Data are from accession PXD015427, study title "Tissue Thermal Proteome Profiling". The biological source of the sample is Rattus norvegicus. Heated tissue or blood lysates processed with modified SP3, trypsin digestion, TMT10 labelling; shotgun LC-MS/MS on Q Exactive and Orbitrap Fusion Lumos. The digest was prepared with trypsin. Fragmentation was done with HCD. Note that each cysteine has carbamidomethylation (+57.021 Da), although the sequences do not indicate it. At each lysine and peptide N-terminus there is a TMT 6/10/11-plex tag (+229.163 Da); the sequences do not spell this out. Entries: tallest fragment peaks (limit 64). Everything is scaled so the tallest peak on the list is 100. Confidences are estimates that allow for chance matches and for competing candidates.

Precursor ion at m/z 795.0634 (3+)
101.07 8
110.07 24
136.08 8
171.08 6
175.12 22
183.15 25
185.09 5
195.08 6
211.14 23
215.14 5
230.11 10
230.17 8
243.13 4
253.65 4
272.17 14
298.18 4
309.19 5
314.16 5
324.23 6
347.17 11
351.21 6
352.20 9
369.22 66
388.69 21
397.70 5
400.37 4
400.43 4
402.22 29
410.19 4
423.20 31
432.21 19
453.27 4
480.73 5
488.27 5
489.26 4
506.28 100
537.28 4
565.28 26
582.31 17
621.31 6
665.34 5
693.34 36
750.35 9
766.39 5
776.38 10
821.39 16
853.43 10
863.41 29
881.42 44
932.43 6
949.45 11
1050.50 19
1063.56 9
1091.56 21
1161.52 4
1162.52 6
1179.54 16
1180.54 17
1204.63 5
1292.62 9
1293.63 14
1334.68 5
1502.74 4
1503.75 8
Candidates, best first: {"GDYQTSPLLETQAEDHPPR": "99%"}
Modified residues: only the fixed ones
Formula: C100[13C]4H160N27[15N]O36
Cleavages seen: 15 of 18
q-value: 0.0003
Protein match: Scinderin (Scin, Q7TQ08)
Neutral mass: 2382.168 Da
Residues whose order the peaks leave open: G1-D2, T5-S6, P7-L8
What each peak is:
175.12: y1
272.17: y2
369.22: y3
506.28: y4
253.65: y4^2
621.31: y5
750.35: y6
821.39: y7
949.45: y8
1050.50: y9
1179.54: y10
1292.62: y11
402.22: b2
565.28: b3
693.34: b4
881.42: b6
1091.56: b8
1204.63: b9
351.21: y3-H2O
352.20: y3-NH3
488.27: y4-H2O
489.26: y4-NH3
932.43: y8-NH3
1161.52: y10-H2O
776.38: b5-H2O
863.41: b6-H2O
537.28: a3
665.34: a4
853.43: a6
1063.56: a8
183.15: PL-CO internal
185.09: SP internal
211.14: PL internal
215.14: LE-CO internal
230.11: QT internal
243.13: LE internal
298.18: SPL internal
324.23: PLL internal
453.27: PLLE internal
101.07: Q immonium
110.07: H immonium
136.08: Y immonium
230.17: intact tag
1180.54: y10 iso1